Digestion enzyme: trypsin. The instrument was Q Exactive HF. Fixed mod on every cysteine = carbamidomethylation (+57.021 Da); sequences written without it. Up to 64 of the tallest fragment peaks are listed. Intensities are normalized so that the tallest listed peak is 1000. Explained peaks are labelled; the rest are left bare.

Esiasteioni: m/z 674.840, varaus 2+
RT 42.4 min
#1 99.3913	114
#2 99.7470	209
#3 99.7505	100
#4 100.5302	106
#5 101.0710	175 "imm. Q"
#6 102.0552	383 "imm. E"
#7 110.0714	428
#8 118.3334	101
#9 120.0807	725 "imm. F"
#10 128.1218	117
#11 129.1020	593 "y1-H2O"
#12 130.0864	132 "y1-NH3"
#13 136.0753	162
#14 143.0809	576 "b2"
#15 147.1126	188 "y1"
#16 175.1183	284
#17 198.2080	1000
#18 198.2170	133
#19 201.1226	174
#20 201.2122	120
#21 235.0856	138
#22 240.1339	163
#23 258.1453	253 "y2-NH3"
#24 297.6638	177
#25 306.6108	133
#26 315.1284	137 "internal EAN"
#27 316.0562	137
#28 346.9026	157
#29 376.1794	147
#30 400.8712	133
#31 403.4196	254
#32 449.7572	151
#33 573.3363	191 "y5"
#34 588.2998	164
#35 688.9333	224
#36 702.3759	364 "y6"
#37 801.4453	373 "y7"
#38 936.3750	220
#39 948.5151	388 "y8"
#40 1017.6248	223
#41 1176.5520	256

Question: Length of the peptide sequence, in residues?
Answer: Number of residues: 12.

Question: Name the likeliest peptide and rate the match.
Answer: AAEEFVEANIQK
Estimated probability: 99%
Competing matches: n/a

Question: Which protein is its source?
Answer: Putative arsenite-resistance protein 2 (A0A3Q0KRJ7), residues 747 to 758.